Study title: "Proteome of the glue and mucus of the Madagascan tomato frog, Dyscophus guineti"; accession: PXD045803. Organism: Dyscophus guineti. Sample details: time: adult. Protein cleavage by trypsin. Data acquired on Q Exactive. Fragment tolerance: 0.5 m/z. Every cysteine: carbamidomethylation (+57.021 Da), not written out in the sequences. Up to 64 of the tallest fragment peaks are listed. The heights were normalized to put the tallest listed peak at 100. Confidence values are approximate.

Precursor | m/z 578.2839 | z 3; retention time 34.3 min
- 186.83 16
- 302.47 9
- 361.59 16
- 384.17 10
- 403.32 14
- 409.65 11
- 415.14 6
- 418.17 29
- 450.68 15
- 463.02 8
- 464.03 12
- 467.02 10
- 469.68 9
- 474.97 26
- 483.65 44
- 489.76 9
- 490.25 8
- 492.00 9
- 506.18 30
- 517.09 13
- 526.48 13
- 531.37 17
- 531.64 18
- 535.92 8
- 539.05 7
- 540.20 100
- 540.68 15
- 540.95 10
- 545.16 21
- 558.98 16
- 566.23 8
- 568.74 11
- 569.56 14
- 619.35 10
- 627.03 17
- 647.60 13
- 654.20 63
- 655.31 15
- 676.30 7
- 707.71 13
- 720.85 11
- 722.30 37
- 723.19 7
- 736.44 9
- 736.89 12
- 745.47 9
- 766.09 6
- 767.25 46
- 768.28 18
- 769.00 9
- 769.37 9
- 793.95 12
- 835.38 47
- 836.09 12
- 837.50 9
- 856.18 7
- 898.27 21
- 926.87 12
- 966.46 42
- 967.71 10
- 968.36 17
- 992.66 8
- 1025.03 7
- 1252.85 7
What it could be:
#1 HPSVPFGLMLN(deam)GYGDK (confident)
PTMs: deamidation on N11
Formula: C79H117N19O23S
Monoisotopic mass: 1731.8290 Da
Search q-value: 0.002
Observed mass: 1731.830 Da
Order not fixed by the main ion series: H1-G7, G12-Y13
Annotated peaks:
- 186.83 16 unknown
- 302.47 9 unknown
- 361.59 16 b7^2
- 384.17 10 y7^2
- 403.32 14 unknown
- 409.65 11 unknown
- 415.14 6 unknown
- 418.17 29 b8^2
- 450.68 15 unknown
- 463.02 8 unknown
- 464.03 12 unknown
- 467.02 10 unknown
- 469.68 9 unknown
- 474.97 26 unknown
- 483.65 44 b9^2
- 489.76 9 unknown
- 490.25 8 a5
- 492.00 9 unknown
- 506.18 30 y9^2
- 517.09 13 unknown
- 526.48 13 unknown
- 531.37 17 b10-18^2
- 531.64 18 unknown
- 535.92 8 unknown
- 539.05 7 y5
- 540.20 100 b10^2
- 540.68 15 unknown
- 540.95 10 unknown
- 545.16 21 unknown
- 558.98 16 unknown
- 566.23 8 unknown
- 568.74 11 unknown
- 569.56 14 unknown
- 619.35 10 unknown
- 627.03 17 unknown
- 647.60 13 unknown
- 654.20 63 y6
- 655.31 15 y6 M+1
- 676.30 7 unknown
- 707.71 13 b13^2
- 720.85 11 unknown
- 722.30 37 b7
- 723.19 7 b7 M+1
- 736.44 9 b14^2
- 736.89 12 unknown
- 745.47 9 unknown
- 766.09 6 unknown
- 767.25 46 y7
- 768.28 18 y7 M+1
- 769.00 9 unknown
- 769.37 9 unknown
- 793.95 12 b15^2
- 835.38 47 b8
- 836.09 12 unknown
- 837.50 9 unknown
- 856.18 7 unknown
- 898.27 21 y8
- 926.87 12 unknown
- 966.46 42 b9
- 967.71 10 unknown
- 968.36 17 unknown
- 992.66 8 unknown
- 1025.03 7 unknown
- 1252.85 7 unknown